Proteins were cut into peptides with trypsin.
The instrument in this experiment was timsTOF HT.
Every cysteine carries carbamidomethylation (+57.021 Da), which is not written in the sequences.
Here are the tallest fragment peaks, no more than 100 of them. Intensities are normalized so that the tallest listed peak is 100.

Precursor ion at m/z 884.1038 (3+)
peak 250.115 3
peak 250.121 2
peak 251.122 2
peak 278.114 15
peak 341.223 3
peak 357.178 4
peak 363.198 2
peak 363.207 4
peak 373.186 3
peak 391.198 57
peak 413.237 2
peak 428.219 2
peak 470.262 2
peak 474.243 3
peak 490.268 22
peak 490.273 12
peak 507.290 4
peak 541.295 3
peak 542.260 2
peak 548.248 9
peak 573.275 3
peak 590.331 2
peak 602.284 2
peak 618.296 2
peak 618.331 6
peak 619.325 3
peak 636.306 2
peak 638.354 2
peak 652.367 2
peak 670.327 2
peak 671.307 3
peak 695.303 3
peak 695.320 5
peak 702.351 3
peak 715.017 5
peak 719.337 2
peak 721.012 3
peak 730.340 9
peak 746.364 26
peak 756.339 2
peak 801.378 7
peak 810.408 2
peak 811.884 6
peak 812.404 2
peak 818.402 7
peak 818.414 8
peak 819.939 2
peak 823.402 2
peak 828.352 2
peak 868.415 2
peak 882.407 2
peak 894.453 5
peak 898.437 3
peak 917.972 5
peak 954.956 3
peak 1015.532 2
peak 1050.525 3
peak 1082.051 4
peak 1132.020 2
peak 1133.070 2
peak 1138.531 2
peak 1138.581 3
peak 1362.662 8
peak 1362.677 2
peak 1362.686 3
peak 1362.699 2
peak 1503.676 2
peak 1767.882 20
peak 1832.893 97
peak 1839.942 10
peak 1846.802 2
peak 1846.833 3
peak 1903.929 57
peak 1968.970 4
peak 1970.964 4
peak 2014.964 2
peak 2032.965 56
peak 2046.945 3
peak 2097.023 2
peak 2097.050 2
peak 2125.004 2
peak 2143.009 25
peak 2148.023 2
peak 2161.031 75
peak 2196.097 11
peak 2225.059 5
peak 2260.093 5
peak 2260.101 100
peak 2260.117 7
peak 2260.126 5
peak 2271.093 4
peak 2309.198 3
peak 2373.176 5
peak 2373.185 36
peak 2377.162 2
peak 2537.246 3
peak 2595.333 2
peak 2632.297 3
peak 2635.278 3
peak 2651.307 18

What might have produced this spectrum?
NYIVQEAPIMEPELQ[+0.9840]AKFPEM[+15.9949]R (0.95)

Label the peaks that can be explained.
250.121: a2
278.114: b2
357.178: int VQE
363.198: a3
373.186: b3-H2O
391.198: b3
470.262: int IVQE
490.268: b4
548.248: y4
590.331: a5
618.331: b5
695.320: y5
730.340: b6-NH3
746.364: y12²⁺
801.378: b7-NH3
811.884: y13²⁺
818.402: b7
868.415: y14²⁺
894.453: y7
898.437: b8-NH3
1362.677: y11
1832.893: y15
1839.942: y16-CH4SO
1903.929: y16
1968.970: y17-CH4SO
2014.964: y17-H2O
2032.965: y17
2097.023: y18-CH4SO
2143.009: y18-H2O
2161.031: y18
2196.097: y19-CH4SO
2260.101: y19
2309.198: y20-CH4SO
2373.185: y20

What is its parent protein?
T9SS C-terminal target domain-containing protein (D1631_16415, A0A3M7TIM7), residues 87 to 108 (shared; other genes: 1).